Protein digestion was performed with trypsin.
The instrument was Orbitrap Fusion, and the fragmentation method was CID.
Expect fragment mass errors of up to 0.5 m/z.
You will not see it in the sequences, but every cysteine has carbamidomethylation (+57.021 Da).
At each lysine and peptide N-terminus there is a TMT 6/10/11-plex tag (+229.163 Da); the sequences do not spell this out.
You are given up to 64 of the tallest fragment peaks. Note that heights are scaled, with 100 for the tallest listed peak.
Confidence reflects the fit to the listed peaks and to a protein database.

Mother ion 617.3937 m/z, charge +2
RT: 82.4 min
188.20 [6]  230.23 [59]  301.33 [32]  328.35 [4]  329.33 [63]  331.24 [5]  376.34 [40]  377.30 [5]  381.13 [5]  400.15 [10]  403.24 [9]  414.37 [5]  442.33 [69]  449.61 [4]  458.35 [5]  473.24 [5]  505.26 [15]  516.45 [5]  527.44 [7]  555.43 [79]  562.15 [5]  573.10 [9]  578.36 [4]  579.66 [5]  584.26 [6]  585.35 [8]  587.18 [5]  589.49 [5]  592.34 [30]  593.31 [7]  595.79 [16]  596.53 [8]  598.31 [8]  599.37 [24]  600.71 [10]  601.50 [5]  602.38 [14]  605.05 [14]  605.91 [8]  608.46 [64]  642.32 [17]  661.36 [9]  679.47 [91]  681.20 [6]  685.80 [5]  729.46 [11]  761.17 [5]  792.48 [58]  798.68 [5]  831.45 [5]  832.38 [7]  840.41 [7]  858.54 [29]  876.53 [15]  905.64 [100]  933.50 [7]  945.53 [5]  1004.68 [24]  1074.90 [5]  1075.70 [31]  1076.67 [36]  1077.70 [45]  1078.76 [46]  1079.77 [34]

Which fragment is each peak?
376.34: y1, 505.26: y2, 592.34: y3, 679.47: y4, 792.48: y5, 905.64: y6, 329.33: b1, 442.33: b2, 555.43: b3, 642.32: b4, 729.46: b5, 858.54: b6, 661.36: y4-18, 301.33: a1, 414.37: a2, 527.44: a3, 608.46: parent-18^2, 377.30: y1 isotope, 593.31: y3 isotope

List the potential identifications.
{"VLLSSEK": 0.99}